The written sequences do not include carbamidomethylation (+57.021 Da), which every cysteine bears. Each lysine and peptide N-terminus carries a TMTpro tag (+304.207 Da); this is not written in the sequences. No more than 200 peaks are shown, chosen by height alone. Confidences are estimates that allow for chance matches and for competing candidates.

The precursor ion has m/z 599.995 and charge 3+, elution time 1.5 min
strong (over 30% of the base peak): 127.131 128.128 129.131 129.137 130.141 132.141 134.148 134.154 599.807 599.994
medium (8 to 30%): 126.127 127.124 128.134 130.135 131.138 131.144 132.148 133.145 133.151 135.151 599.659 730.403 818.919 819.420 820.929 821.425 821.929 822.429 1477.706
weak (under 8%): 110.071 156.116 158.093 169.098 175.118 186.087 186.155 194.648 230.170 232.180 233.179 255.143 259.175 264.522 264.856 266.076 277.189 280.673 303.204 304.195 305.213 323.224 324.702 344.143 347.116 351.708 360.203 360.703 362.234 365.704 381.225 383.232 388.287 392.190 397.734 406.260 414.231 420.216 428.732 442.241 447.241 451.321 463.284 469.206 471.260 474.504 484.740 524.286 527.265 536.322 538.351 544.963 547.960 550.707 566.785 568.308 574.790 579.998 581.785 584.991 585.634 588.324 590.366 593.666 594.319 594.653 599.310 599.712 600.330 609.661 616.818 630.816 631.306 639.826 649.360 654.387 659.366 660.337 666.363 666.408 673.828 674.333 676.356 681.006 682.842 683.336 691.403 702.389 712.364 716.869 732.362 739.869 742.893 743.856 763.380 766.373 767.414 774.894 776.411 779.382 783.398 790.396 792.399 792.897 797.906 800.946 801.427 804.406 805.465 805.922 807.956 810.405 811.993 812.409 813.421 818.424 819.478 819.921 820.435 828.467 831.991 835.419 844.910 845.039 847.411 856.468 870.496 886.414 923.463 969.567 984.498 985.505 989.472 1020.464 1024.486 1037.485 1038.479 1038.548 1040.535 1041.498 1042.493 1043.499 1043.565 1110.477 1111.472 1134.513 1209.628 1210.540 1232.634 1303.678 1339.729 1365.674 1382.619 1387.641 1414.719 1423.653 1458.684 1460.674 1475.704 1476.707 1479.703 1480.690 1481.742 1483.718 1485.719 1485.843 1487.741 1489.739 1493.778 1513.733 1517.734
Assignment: EREHEFQSK (90%)
Modified residues: only the fixed ones
Chemical formula: C66[13C]14H126N18[15N]4O24
Share of listed intensity explained: 57%
Bonds covered: 6 of 8
Neutral mass: 1796.963 Da
Residues whose order the peaks leave open: E1-E3
Annotation:
y1+: 451.321
y2+: 538.351
y3+: 666.408
b3++: 360.203
b4++: 428.732
b5+: 985.505
b6++: 566.785
b7++: 630.816
y3-H2O++: 324.702
b4-NH3++: 420.216
b5-NH3++: 484.740
a1+: 406.260
a3+: 691.403
prec-NH3+++: 594.319
prec+++: 599.994
imm. H: 110.071
cleaved tag: 305.213
reporter ion: 126.127
reporter ion: 127.124
reporter ion: 127.131
reporter ion: 128.128
reporter ion: 128.134
reporter ion: 129.131
reporter ion: 129.137
reporter ion: 130.135
reporter ion: 130.141
reporter ion: 131.138
reporter ion: 131.144
reporter ion: 132.141
reporter ion: 132.148
reporter ion: 133.145
reporter ion: 133.151
reporter ion: 134.148
reporter ion: 134.154
reporter ion: 135.151
b3++ isotope: 360.703
prec-NH3+++ isotope: 594.653
prec+++ isotope: 600.330

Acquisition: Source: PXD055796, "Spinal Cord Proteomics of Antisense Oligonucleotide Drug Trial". Organism: Homo sapiens. Enzyme: trypsin. Spectra from Orbitrap Astral, fragmentation method HCD.